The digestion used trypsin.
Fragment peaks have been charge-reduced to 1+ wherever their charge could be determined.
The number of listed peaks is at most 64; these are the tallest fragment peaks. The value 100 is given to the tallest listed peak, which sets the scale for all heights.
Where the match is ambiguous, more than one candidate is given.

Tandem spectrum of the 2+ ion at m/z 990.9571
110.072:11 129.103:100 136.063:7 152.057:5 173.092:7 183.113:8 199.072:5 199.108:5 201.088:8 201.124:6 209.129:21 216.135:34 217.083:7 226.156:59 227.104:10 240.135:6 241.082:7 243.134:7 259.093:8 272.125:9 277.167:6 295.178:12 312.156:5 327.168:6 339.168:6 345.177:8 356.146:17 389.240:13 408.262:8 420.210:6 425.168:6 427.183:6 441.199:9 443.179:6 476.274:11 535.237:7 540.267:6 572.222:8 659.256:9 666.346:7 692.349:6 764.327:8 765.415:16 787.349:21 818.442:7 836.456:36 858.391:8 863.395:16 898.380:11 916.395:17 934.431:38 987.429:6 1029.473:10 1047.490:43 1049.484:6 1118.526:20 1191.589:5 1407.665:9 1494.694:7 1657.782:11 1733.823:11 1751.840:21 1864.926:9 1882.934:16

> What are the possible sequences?
KPS(ph)LEEVAPEESESKEL
Posterior probability: 99%

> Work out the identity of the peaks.
b2 (226.156) | y9 (1047.490) | b8 (934.431) | b8-H3PO4 (836.456) | internal SK (216.135) | b16-H3PO4 (1751.840) | b2-NH3 (209.129) | y10 (1118.526) | internal PEE (356.146) | b7 (863.395) | b7-H3PO4 (765.415) | y3 (389.240) | b3-H3PO4 (295.178) | y4 (476.274) | y15-H3PO4 (1657.782) | y9-H2O (1029.473) | internal PE (227.104) | internal PEESES (659.256) | b13-H3PO4 (1407.665) | internal PEESE (572.222) | internal ESK (345.177) | internal EE (259.093) | b6 (764.327) | b4-H3PO4 (408.262) | b14-H3PO4 (1494.694) | internal EE-H2O (241.082) | internal ES (217.083) | b6-H3PO4 (666.346) | y2-H2O (243.134) | internal ESK-H2O (327.168) | y6 (692.349) | internal APEE (427.183) | internal PEES (443.179) | b11-H3PO4 (1191.589) | internal PE-CO (199.108) | internal ES-H2O (199.072)

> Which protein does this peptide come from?
MOB-like protein phocein (A0A913YBI1), residues 221 to 237.

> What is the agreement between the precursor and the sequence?
From the calculated m/z, 990.9561, an error of +1.0 ppm follows.

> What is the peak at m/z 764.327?
The ion observed at m/z 764.327 is b6. It represents the first 6 residues (KPSLEE), charge 1+.